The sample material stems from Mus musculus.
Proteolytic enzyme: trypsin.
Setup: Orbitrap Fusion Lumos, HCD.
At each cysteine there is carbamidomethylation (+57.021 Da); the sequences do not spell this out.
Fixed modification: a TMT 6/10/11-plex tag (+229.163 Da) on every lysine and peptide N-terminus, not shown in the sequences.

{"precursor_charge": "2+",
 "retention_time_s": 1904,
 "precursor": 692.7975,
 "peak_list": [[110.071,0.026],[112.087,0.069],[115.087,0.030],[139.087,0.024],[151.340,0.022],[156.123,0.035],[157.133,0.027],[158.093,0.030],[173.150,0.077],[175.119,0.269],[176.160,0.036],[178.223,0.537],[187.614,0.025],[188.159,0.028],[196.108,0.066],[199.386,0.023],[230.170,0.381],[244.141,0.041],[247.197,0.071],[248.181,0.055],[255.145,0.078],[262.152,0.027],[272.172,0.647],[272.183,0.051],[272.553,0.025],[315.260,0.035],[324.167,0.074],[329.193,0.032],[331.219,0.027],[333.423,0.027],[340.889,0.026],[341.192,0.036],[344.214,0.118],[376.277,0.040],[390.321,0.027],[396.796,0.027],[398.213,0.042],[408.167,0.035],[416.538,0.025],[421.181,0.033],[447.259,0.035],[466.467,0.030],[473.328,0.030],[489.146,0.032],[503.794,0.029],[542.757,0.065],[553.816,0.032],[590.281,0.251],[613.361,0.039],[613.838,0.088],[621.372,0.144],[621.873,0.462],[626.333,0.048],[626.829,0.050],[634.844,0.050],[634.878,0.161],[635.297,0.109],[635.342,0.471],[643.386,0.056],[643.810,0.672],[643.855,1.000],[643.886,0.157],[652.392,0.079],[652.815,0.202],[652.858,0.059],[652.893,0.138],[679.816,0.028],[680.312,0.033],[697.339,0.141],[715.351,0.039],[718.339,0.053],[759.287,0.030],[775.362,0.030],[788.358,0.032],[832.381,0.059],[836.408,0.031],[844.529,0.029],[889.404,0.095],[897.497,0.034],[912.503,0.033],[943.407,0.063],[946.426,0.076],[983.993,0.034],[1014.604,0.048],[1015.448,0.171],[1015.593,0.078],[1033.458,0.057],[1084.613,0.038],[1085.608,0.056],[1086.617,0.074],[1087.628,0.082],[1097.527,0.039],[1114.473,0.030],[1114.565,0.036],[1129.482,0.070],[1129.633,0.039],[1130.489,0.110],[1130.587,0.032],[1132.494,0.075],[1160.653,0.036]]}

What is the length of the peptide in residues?
It has 11 residues.

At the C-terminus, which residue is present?
The residue is arginine (R).

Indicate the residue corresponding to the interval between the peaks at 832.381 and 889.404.
For a gap of 57.023, the match is glycine (G), with residue mass 57.021.

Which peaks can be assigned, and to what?
y1 (175.119), y2 (272.172), b1 (344.214), b3 (590.281), b4 (718.339), b5 (775.362), b6 (832.381), b7 (889.404), b8 (946.426), y1-17 (158.093), y2-17 (255.145), y3-98 (341.192), y4-98 (398.213), y8-98 (697.339), y10-98 (943.407), b9-98 (1015.448), a2 (447.259), precursor-98(2+) (643.810), imm R-17 (112.087), whole tag (230.170)

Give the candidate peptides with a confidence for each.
{"NMDQGGGGS[Phospho]PR": 0.99}